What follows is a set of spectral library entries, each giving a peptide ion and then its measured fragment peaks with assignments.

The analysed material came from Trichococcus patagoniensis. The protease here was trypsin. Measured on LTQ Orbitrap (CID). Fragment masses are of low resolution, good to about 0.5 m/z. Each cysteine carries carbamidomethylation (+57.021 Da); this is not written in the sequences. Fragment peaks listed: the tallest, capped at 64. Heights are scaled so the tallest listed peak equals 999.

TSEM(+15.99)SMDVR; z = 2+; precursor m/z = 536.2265
(274.1,344) (y2)
(312.1,121)
(344.8,79)
(374.2,109)
(388.9,147)
(400.1,67)
(413.8,227)
(423.9,75)
(427.7,74)
(433.2,174)
(436.4,72)
(442.1,427) (y7 2+)
(454.6,134)
(464.8,201)
(465.9,96)
(466.7,72)
(470.8,63)
(471.8,238)
(476.9,215)
(477.7,67)
(479.1,93)
(485.6,178)
(486.7,87)
(490.9,109)
(491.8,87)
(492.6,131)
(502.2,59) (y4-H2O)
(503.8,126)
(505.2,478)
(506.5,107)
(508.3,79)
(509.2,122)
(518.1,402)
(518.8,112)
(519.5,117)
(520.6,139)
(524.3,235)
(527.1,999) (precursor-H2O 2+)
(528.2,65)
(552.1,75) (b5)
(598.1,67)
(604.0,71)
(607.4,285) (y5)
(610.2,68)
(626.5,287)
(629.9,70)
(631.2,88)
(643.7,112)
(665.1,77) (b6-H2O)
(707.8,349)
(708.8,103)
(712.4,87)
(736.1,110)
(738.4,70)
(749.7,122)
(754.1,542) (y6)
(758.5,80)
(798.2,466) (b7)
(811.9,64)
(826.2,80)
(883.3,211) (y7)
(897.4,137) (b8)
(925.6,63)
(970.4,64) (y8)
Probability correct: 0.99

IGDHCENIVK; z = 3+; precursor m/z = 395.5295
(129.0,13)
(147.1,13)
(342.9,19)
(356.4,15)
(358.1,11)
(364.0,34)
(366.7,12)
(373.3,75)
(377.3,12)
(378.4,10)
(380.1,20)
(381.1,14)
(381.9,18)
(383.0,16)
(386.0,54)
(388.8,35)
(413.7,17)
(417.7,11)
(423.0,13)
(447.3,12)
(450.2,13)
(456.2,34) (y4-NH3)
(459.4,13)
(461.2,11)
(470.2,27) (b8 2+)
(473.4,19)
(474.8,26)
(478.2,14)
(497.0,15)
(498.8,26) (y8-H2O 2+)
(502.7,14)
(505.7,14)
(507.8,122) (y8 2+)
(509.1,13)
(517.6,13)
(518.7,12)
(521.3,17)
(527.3,76) (y9-H2O 2+)
(529.0,13)
(535.0,13)
(536.2,999) (y9 2+)
(536.9,97)
(537.7,12)
(559.4,26)
(762.2,26) (y6)
(826.2,26) (b7)
(938.9,13)
Probability correct: 0.99

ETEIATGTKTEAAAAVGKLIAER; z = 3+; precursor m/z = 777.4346
(312.0,127)
(341.9,96)
(427.0,91)
(437.0,115)
(454.9,188)
(487.8,79)
(488.5,106)
(513.8,77)
(514.4,90) (y10 2+)
(531.0,110)
(543.4,93)
(560.6,97)
(607.8,126) (b12-H2O 2+)
(622.3,79)
(633.8,81)
(643.2,106) (b13-H2O 2+)
(651.9,151)
(657.6,287)
(658.4,115)
(666.4,123)
(678.6,311) (b14-H2O 2+)
(679.2,77)
(687.8,251) (b14 2+)
(696.3,80)
(700.6,434) (y14 2+ or y21 3+)
(709.9,71)
(714.9,172)
(715.9,73)
(728.8,141)
(730.5,73)
(734.2,166)
(745.1,85)
(757.0,85)
(759.4,140)
(763.4,95)
(765.1,372)
(765.9,608)
(768.0,73)
(771.2,75)
(786.3,286) (y7)
(787.5,80) (y7 M+1)
(792.2,72) (b17-H2O 2+)
(796.5,82)
(803.1,143) (b8)
(810.0,82)
(831.6,117)
(835.7,141)
(843.6,575) (y17 2+)
(885.8,262)
(893.7,368)
(894.4,549) (y18 2+)
(920.7,175)
(929.5,999) (y19 2+)
(930.4,191)
(956.5,176) (y9)
(985.9,364) (y20 2+)
(987.0,178)
(1015.0,85)
(1028.8,120)
(1050.8,162) (y21 2+)
(1161.2,74) (b11)
(1162.2,95)
(1163.2,140)
(1427.3,189)
Probability correct: 0.90

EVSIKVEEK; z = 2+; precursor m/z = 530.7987
(168.9,24)
(175.4,38)
(201.1,51) (a2)
(203.0,24)
(232.0,41)
(233.1,41)
(240.1,33)
(272.2,26)
(276.0,86) (y2)
(312.8,31)
(320.8,49)
(324.2,37)
(357.2,66)
(371.0,51)
(373.3,35)
(399.1,54)
(410.6,49)
(414.6,36)
(416.7,180) (y7 2+)
(425.6,22)
(430.2,47)
(434.2,24)
(455.1,51)
(459.4,39)
(460.3,55)
(466.1,58)
(467.0,42)
(471.0,31)
(486.0,38)
(489.7,22)
(491.1,25)
(495.3,38)
(496.1,35)
(504.2,59) (y4)
(508.3,65)
(511.8,84)
(512.9,172)
(514.4,52)
(515.2,26)
(516.1,25)
(521.8,999) (precursor-H2O 2+)
(522.6,64)
(524.0,28)
(547.6,36)
(595.5,26)
(604.1,23)
(614.3,23) (y5-H2O)
(619.9,25)
(632.4,90) (y5)
(638.2,49) (b6-H2O)
(686.3,24)
(745.3,79) (y6)
(749.3,24)
(767.5,55)
(785.2,192) (b7)
(798.6,26)
(812.3,29)
(814.9,23)
(821.4,27)
(831.6,87)
(832.5,150) (y7)
(856.3,25)
(896.3,56) (b8-H2O)
(912.2,38)
Probability correct: 0.99